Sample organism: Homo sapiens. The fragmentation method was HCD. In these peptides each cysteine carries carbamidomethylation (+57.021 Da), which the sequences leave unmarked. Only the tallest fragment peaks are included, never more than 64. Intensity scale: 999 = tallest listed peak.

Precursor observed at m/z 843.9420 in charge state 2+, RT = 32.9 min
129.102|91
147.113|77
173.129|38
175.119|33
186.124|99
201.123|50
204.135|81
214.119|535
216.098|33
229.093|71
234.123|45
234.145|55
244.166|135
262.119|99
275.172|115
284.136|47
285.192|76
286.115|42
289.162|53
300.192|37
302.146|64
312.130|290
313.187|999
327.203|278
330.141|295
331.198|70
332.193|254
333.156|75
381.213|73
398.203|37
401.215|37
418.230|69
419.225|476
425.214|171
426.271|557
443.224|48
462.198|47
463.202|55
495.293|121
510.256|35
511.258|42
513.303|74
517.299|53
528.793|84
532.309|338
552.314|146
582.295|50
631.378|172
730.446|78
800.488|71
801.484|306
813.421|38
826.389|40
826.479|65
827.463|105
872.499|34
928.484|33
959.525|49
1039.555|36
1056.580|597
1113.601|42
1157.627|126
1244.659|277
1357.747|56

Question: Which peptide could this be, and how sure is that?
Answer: [Carbamyl]-ANTLSTPSGSSLQRPK, probability 0.99

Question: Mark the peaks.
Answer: 1056.580 (y10+); 330.141 (b3+); 312.130 (b3-H2O+); 1244.659 (y12+); 425.214 (b4-H2O+); 244.166 (y2+); 1157.627 (y11+); 129.102 (y1-H2O+); 528.793 (y10++); 147.113 (y1+); 229.093 (b2+); 302.146 (a3+); 1357.747 (y13+); 959.525 (y9+); 443.224 (b4+); 1039.555 (y10-NH3+); 872.499 (y8+)

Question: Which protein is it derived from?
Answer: Biorientation of chromosomes in cell division protein 1-like 1 (BOD1L1, Q8NFC6), residues 1091 to 1106.